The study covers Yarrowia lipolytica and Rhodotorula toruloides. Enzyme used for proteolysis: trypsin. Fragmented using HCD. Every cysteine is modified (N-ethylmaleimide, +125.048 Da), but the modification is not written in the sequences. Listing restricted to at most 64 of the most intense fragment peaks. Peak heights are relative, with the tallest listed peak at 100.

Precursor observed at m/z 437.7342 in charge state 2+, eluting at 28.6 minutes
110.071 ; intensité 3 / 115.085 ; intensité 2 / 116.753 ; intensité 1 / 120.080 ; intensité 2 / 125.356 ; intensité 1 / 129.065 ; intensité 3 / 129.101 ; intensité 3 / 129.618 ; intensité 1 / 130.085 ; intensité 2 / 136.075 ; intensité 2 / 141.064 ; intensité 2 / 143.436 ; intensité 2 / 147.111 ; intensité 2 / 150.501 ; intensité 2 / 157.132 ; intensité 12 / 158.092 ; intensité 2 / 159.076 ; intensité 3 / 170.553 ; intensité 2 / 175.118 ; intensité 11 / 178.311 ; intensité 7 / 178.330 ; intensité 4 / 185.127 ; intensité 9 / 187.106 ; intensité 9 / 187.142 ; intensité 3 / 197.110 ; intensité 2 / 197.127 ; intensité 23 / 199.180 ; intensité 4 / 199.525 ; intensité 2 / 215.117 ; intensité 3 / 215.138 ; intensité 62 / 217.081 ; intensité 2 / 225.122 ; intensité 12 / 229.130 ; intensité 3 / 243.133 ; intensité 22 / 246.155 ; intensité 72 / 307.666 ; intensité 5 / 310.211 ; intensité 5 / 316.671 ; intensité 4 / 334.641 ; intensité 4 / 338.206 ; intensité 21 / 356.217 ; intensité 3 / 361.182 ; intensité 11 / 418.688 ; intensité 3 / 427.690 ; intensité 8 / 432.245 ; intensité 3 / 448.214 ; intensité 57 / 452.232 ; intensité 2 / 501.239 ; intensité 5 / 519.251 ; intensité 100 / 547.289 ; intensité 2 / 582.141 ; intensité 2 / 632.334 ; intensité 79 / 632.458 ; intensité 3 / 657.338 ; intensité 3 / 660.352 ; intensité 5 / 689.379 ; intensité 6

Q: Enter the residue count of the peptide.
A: A total of 8 residues.

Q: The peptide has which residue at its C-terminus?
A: Arginine (R)

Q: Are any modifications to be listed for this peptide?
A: No, there is none to report.

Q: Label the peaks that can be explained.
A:
mz,ion
175.118,y1 +R
246.155,y2 +A
361.182,y3 +D
448.214,y4 +S
519.251,y5 +A
632.334,y6 +L
316.671,y6 2+
243.133,b2 +EL
356.217,b3 +L
158.092,y1-NH3
229.130,y2-NH3
501.239,y5-H2O
307.666,y6-H2O 2+
225.122,b2-H2O
338.206,b3-H2O
215.138,a2
141.064,internal AS-H2O
157.132,internal LA-CO
159.076,internal AS
185.127,internal LA

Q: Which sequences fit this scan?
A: ELLASDAR (prob. 99%)

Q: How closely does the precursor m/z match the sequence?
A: Theoretical m/z = 437.7351, thus error = -2.0 ppm.

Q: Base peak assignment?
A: It is y5 at m/z 519.251: the last 5 residues (ASDAR), charge 1+.